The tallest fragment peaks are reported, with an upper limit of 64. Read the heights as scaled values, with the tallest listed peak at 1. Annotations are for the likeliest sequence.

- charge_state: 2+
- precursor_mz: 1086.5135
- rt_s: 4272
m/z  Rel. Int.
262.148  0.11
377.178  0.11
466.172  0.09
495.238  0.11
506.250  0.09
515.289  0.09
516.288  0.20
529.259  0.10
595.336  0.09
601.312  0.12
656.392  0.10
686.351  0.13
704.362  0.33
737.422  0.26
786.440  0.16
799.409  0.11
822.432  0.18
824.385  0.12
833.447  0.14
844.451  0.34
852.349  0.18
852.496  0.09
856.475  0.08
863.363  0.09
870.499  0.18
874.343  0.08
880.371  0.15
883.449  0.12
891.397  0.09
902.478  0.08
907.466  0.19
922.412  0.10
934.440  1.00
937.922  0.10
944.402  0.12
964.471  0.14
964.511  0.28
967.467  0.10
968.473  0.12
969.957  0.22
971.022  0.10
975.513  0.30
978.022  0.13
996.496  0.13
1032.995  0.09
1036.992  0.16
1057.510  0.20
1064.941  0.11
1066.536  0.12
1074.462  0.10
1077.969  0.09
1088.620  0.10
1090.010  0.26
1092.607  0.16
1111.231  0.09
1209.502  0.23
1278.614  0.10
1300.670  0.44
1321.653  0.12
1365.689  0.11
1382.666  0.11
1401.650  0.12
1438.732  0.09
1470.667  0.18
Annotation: 262.148: y2, 964.471: y8, 704.362: b7, 964.511: b9, 1321.653: b12, 686.351: b7-18
Proposed peptides: {"AYAPSTIFIDEIDSLC(+57.02)NSR": "90%"}
Chemical formula: C94H146N24O33S; Explained intensity: 11%; Bonds covered: 5 of 18; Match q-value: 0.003; Source protein: Katanin p60 ATPase-containing subunit A1 (AAA1, Q9SEX2); Taxon: Arabidopsis thaliana

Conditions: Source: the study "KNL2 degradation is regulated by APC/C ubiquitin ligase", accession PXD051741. This sample is of Arabidopsis thaliana origin. Digestion of the proteins employed trypsin. The measurements were made on maXis.